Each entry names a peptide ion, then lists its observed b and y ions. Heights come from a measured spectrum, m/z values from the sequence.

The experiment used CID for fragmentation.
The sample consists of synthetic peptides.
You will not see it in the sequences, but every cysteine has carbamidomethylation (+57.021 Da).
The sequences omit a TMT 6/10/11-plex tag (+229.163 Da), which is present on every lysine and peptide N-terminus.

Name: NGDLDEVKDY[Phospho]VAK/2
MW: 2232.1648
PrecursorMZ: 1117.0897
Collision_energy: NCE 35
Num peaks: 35
344.213 6 b1
376.276 13 y1
401.235 1 b2
447.313 9 y2
516.262 40 b3
546.381 9 y3
629.346 5 b4
631.352 6 y6^2
665.374 1 b8^2
680.886 1 y7^2
722.888 6 b9^2
744.373 100 b5
745.407 25 y8^2
789.411 73 y4
802.920 5 y9^2
844.403 7 b10^2
859.463 26 y10^2
873.415 22 b6
893.937 7 b11^2
904.438 12 y5
916.976 6 y11^2
929.455 9 b12^2
945.487 18 y12^2
972.484 24 b7
1261.696 16 y6
1329.741 14 b8
1360.764 9 y7
1444.768 52 b9
1489.807 18 y8
1604.834 5 y9
1687.798 2 b10
1717.918 23 y10
1786.866 4 b11
1857.904 9 b12
1889.966 3 y12

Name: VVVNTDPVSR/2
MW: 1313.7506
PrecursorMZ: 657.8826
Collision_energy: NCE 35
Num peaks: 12
329.239 8 b1
428.307 8 b2
458.272 100 y4
527.375 7 b3
641.418 3 b4
742.466 2 b5
788.390 3 y7
857.493 86 b6
887.458 5 y8
986.527 8 y9
1053.614 2 b8
1140.646 1 b9

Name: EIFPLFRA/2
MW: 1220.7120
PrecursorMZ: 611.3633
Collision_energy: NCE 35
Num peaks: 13
246.156 2 y2
359.213 64 b1
393.224 4 y3
472.297 58 b2
506.309 2 y4
566.839 99 b7^2
603.361 33 y5
619.365 95 b3
716.418 10 b4
750.430 61 y6
829.502 100 b5
863.514 76 y7
976.570 32 b6

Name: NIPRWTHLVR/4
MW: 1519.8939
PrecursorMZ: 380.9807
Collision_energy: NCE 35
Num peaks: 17
175.119 23 y1
194.139 10 y3^2
262.669 13 y4^2
274.187 70 y2
323.191 10 y7^3
344.213 23 b1
355.729 17 b4^2
387.271 100 y3
416.579 10 b8^3
448.769 7 b5^2
449.601 3 b9^3
457.297 13 b2
499.293 83 b6^2
524.330 27 y4
532.809 20 y8^2
554.350 10 b3
567.822 73 b7^2

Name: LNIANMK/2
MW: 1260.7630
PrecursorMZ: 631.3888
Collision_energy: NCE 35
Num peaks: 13
343.254 47 b1
376.276 46 y1
457.297 67 b2
460.265 2 y6^2
507.316 27 y2
570.381 61 b3
621.359 33 y3
641.418 29 b4
692.396 100 y4
755.461 28 b5
805.480 34 y5
886.502 24 b6
919.523 92 y6

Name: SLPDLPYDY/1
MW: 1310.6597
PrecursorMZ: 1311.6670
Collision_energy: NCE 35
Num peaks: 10
430.286 17 b2
557.224 12 y4
642.366 100 b4
670.308 3 y5
755.450 70 b5
852.503 3 b6
882.388 20 y7
995.472 11 y8
1015.566 12 b7
1130.593 80 b8

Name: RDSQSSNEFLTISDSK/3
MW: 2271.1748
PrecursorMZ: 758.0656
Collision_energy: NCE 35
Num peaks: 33
376.276 9 y1
386.271 1 b1
445.730 3 b6^2
463.308 55 y2
501.298 8 b2
502.752 7 b7^2
567.273 30 b8^2
570.329 1 y8^2
578.335 31 y3
588.330 1 b3
640.807 61 b9^2
665.367 100 y4
691.872 1 y10^2
697.349 46 b10^2
716.389 3 b4
747.873 27 b11^2
778.451 34 y5
803.421 2 b5
804.415 50 b12^2
842.933 1 y13^2
847.931 16 b13^2
879.498 40 y6
886.449 3 y14^2
905.444 59 b14^2
948.960 11 b15^2
992.583 11 y7
1004.496 2 b7
1133.538 4 b8
1139.651 7 y8
1268.694 1 y9
1280.607 5 b9
1393.691 5 b10
1494.739 1 b11

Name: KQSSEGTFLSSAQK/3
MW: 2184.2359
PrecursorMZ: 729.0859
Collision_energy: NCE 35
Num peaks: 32
358.247 2 b2^2
376.276 14 y1
401.763 2 b3^2
431.763 3 y6^2
445.279 3 b4^2
504.334 20 y2
505.298 5 y7^2
509.800 18 b5^2
538.311 9 b6^2
575.371 22 y3
587.428 2 b1
588.835 28 b7^2
648.854 20 y10^2
662.403 100 y4
715.487 2 b2
718.911 39 b9^2
749.435 49 y5
762.427 33 b10^2
805.943 13 b11^2
841.462 15 b12^2
862.520 19 y6
889.551 1 b4
905.491 17 b13^2
1009.588 8 y7
1018.593 3 b5
1075.615 2 b6
1110.636 1 y8
1167.657 5 y9
1176.662 3 b7
1296.700 1 y10
1323.731 2 b8
1436.815 2 b9

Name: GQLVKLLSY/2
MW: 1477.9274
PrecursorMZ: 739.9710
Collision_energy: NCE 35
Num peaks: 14
287.192 3 b1
415.250 9 b2
492.834 49 b5^2
528.334 11 b3
549.376 75 b6^2
605.918 100 b7^2
627.403 16 b4
649.434 62 b8^2
852.539 15 y5
951.608 9 y6
984.661 2 b5
1064.692 6 y7
1097.745 2 b6
1192.750 2 y8

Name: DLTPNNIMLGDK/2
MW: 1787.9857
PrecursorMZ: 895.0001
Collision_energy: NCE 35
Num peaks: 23
345.197 32 b1
376.276 57 y1
458.281 31 b2
491.303 5 y2
548.324 20 y3
559.329 61 b3
615.839 2 y9^2
661.408 19 y4
666.363 2 y10^2
770.425 6 b5
792.449 29 y5
884.468 7 b6
905.533 8 y6
997.552 20 b7
1019.576 7 y7
1128.592 15 b8
1133.619 3 y8
1230.671 100 y9
1241.676 18 b9
1298.698 4 b10
1331.719 19 y10
1413.724 47 b11
1444.803 12 y11